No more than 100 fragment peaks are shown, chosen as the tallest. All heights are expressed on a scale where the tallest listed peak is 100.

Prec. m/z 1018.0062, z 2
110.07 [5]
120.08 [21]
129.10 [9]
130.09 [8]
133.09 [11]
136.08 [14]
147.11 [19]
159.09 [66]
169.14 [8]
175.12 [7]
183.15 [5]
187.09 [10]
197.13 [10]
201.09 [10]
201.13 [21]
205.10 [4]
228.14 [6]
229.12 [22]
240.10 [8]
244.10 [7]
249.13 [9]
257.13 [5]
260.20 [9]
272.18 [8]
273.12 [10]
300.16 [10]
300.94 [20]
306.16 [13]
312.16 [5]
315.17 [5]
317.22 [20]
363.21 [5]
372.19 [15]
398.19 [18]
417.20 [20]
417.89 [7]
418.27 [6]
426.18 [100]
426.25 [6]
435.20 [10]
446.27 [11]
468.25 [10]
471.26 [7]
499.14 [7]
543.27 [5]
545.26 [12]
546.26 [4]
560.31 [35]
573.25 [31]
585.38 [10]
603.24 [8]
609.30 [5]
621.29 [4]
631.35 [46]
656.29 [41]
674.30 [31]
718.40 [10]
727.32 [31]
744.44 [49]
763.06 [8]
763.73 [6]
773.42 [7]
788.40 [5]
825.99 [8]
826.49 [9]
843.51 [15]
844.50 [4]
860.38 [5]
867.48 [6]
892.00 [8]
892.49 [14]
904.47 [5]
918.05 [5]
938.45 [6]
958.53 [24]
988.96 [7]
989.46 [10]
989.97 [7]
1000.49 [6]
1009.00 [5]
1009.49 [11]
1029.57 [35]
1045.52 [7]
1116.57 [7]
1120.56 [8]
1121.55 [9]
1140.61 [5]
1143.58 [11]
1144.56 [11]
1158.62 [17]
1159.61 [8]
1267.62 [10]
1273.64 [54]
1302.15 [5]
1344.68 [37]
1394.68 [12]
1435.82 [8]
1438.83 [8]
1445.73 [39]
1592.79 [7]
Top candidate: QQWFTADEADVLANEGLK
Probability correct: 0.99
Elemental formula: C90H135N23O31
Calculated mass: 2033.9694 Da
Error: +14.0 ppm
Intensity explained: 53%
Bond coverage: 16 of 17
Precursor neutral mass: 2033.998 Da
Residues the ladder does not order: none
Fragment assignments: imm F (120.08); y1-H2O (129.10); y1-NH3 (130.09); y1 (147.11); imm W (159.09); EA internal (201.09); b2-NH3 (240.10); NE internal (244.10); FT internal (249.13); b2 (257.13); y2 (260.20); y3 (317.22); b3-NH3 (426.18); y4 (446.27); y5 (560.31); b4-NH3 (573.25); y6 (631.35); b5-NH3 (674.30); y7 (744.44); y15-NH3^2 (788.40); y8 (843.51); b7-NH3 (860.38); y9 (958.53); precursor-H2O^2 (1009.00); precursor-NH3^2 (1009.49); y10 (1029.57); y11-H2O (1140.61); y11 (1158.62); y12 (1273.64); y13 (1344.68); y14 (1445.73); y15 (1592.79)

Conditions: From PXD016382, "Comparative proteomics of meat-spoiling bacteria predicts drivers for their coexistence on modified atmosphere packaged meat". Sample conditions: material: bacterial cells; medium: meat simulation medium; time: exponential growth phase. Digestion enzyme: trypsin. Instrument: Q Exactive HF-X, HCD.